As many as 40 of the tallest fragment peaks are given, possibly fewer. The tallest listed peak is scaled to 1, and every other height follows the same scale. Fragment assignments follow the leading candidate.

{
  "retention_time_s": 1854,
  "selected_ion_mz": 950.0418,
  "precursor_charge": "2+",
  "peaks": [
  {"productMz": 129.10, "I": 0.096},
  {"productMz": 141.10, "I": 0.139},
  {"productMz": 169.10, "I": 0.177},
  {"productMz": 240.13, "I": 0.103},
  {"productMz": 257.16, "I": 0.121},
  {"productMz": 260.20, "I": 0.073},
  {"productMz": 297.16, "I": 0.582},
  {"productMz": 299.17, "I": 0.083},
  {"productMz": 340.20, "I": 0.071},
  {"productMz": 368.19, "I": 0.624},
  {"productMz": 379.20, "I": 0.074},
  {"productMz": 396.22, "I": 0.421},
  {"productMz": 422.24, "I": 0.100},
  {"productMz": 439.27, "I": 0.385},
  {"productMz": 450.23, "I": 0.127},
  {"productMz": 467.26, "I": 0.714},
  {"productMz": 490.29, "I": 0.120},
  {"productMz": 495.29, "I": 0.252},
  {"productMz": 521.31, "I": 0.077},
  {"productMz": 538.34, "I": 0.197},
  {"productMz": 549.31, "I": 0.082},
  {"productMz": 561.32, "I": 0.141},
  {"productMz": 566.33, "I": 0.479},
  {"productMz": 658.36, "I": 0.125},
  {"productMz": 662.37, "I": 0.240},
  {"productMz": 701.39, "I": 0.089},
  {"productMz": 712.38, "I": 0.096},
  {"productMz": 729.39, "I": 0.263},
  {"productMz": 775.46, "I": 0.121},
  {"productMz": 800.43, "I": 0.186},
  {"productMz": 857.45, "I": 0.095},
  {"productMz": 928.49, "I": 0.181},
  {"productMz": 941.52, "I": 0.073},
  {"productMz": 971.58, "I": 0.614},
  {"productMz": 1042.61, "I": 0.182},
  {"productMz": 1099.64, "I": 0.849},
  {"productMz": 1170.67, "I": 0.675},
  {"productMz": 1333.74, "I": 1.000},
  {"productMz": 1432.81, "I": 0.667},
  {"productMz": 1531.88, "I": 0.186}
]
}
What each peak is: 260.20 -> y2 +IK; 490.29 -> y4 +TE; 561.32 -> y5 +A; 662.37 -> y6 +T; 775.46 -> y7 +I; 971.58 -> y9 +PV; 1042.61 -> y10 +A; 1099.64 -> y11 +G; 1170.67 -> y12 +A; 1333.74 -> y13 +Y; 1432.81 -> y14 +V; 1531.88 -> y15 +V; 169.10 -> b2 +AP; 240.13 -> b3 +A; 368.19 -> b4 +Q; 467.26 -> b5 +V; 566.33 -> b6 +V; 729.39 -> b7 +Y; 800.43 -> b8 +A; 857.45 -> b9 +G; 928.49 -> b10 +A; 129.10 -> y1-H2O; 450.23 -> b5-NH3; 549.31 -> b6-NH3; 141.10 -> a2; 340.20 -> a4; 439.27 -> a5; 538.34 -> a6; 941.52 -> precursor-NH3^2; 297.16 -> PAQ internal; 299.17 -> AQV internal; 396.22 -> PAQV internal; 495.29 -> PAQVV internal; 658.36 -> PAQVVY internal
Candidates, best first:
1. APAQVVYAGAPVITATEIK | 99%
Chemical formula: C87H143N21O26
Monoisotopic mass: 1898.0513 Da
Error: +9.3 ppm
Backbone bonds with an ion: 14 of 18
Taxon: Methanococcus maripaludis
Order not shown by the fragments: A1-P2, P11-V12, T16-E17, I18-K19

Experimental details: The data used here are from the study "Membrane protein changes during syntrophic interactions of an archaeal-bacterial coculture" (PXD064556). Species listed for the study: Nitratidesulfovibrio vulgaris str. Hildenborough and Methanococcus maripaludis S2. The sample: treatment: monoculture; material: whole cells; medium: CCMA medium, anaerobic, 37 °C; time: stationary phase. The protease used was trypsin. The fragmentation method was HCD, and the measurements were made on Orbitrap Exploris 480.